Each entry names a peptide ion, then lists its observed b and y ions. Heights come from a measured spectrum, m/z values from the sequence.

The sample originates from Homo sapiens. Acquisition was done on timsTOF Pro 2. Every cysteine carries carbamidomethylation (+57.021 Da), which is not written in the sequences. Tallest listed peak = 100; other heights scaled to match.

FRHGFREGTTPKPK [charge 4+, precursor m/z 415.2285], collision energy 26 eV
(244.166, 55) (y2), (304.177, 46) (b2), (372.261, 65) (y3), (401.217, 38) (b6++), (441.236, 83) (b3), (465.738, 49) (b7++), (469.313, 32) (y4), (494.249, 100) (b8++),
(498.257, 48) (b4), (544.773, 34) (b9++), (570.361, 60) (y5), (595.297, 53) (b10++), (609.336, 67) (y11++), (645.326, 12) (b5), (756.397, 26) (b13++), (930.469, 53) (b7)

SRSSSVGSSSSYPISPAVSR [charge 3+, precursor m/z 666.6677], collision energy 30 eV
(262.151, 28) (y2), (302.656, 15) (b6++), (413.743, 31) (y8++), (418.199, 43) (b9++), (432.257, 40) (y4), (461.715, 15) (b10++), (495.274, 54) (y9++), (505.237, 33) (b5),
(529.309, 44) (y5), (604.305, 28) (b6), (616.341, 47) (y6), (635.289, 15) (b13++), (661.326, 20) (b7), (729.425, 28) (y7), (748.358, 19) (b8), (826.478, 100) (y8),
(835.390, 7) (b9), (912.442, 14) (b19++), (922.422, 14) (b10), (989.541, 15) (y9), (1009.454, 52) (b11), (1076.573, 15) (y10), (1163.605, 17) (y11), (1172.518, 36) (b12),
(1250.638, 7) (y12), (1394.691, 33) (y14)

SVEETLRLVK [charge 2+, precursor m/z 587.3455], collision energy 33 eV
(246.181, 98) (y2), (316.150, 98) (b3), (359.265, 40) (y3), (445.193, 68) (b4), (515.366, 16) (y4), (628.450, 71) (y5), (729.498, 67) (y6), (815.426, 17) (b7),
(858.541, 35) (y7), (928.510, 78) (b8), (987.583, 100) (y8), (1086.652, 19) (y9)

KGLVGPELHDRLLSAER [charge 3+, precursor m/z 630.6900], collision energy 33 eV
(398.276, 28) (b4), (422.754, 51) (y7++), (462.231, 56) (y4), (575.315, 37) (y5), (605.339, 83) (y10++), (718.386, 100) (y12++), (746.897, 46) (y13++), (796.431, 78) (y14++),
(844.500, 12) (y7), (852.973, 31) (y15++), (858.476, 15) (b16++), (881.484, 94) (y16++)

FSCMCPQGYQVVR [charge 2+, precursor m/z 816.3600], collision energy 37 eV
(235.108, 33) (b2), (274.187, 21) (y2), (373.256, 10) (y3), (395.138, 46) (b3), (501.314, 12) (y4), (526.179, 29) (b4), (664.378, 13) (y5), (686.209, 17) (b5),
(721.399, 16) (y6), (783.262, 5) (b6), (849.458, 27) (y7), (911.321, 24) (b7), (946.510, 100) (y8), (1106.541, 38) (y9), (1237.582, 18) (y10), (1397.612, 5) (y11)

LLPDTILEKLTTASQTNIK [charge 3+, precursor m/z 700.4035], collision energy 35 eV
(540.303, 100) (b5), (602.848, 12) (y11++), (667.370, 77) (y12++), (690.378, 34) (y6), (761.415, 24) (y7), (830.978, 31) (y15++), (862.463, 11) (y8), (937.017, 77) (y17++),
(963.511, 23) (y9), (1076.595, 12) (y10), (1446.816, 14) (y13)

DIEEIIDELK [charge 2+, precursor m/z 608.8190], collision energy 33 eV
(229.118, 100) (b2), (260.197, 64) (y2), (358.161, 78) (b3), (389.239, 86) (y3), (487.203, 33) (b4), (504.266, 81) (y4), (600.288, 51) (b5), (617.350, 52) (y5),
(730.435, 12) (y6), (859.477, 46) (y7), (988.520, 75) (y8)

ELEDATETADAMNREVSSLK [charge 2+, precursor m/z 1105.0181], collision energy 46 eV
(372.177, 86) (b3), (434.261, 100) (y4), (558.241, 55) (b5), (818.473, 17) (y7), (1075.443, 57) (b10), (1134.594, 46) (y10), (1676.707, 16) (b15)